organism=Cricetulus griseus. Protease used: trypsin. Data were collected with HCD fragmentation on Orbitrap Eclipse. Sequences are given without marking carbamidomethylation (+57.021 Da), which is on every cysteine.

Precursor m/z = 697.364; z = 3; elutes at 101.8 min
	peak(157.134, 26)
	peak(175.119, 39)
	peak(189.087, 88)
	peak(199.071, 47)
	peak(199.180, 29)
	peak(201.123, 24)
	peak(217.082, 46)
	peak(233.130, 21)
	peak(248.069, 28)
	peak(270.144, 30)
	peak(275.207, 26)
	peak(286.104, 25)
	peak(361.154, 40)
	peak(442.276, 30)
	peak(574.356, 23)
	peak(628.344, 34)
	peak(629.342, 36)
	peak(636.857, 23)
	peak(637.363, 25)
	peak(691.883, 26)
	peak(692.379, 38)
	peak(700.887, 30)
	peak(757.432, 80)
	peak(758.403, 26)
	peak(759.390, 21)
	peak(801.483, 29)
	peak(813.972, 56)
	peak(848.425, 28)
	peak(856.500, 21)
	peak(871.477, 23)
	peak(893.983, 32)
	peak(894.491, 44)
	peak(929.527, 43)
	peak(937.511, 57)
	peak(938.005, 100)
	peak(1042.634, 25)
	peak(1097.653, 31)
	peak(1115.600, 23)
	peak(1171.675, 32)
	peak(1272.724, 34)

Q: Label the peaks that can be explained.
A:
189.09: a2
199.07: b2-H2O
217.08: b2
248.07: SC internal
275.21: y2
286.10: b3-H2O
361.15: SCL internal
574.36: y5
628.34: y11-NH3++
636.86: y11++
637.36: y11++ 13C
691.88: y12-H2O++
692.38: y12-NH3++
700.89: y12++
757.43: y13++
801.48: y7
813.97: y14++
893.98: y15++
894.49: y15++ 13C
929.53: y8
937.51: y16++
938.01: y16++ 13C
1042.63: y9
1171.68: y10
1272.72: y11

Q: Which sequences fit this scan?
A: DTSCLLQTELQQVEGLKK
Certainty: almost certain, 99%

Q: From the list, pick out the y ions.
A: y2, y5, y7, y8, y9, y10, y11, y12, y13, y14, y15 and y16.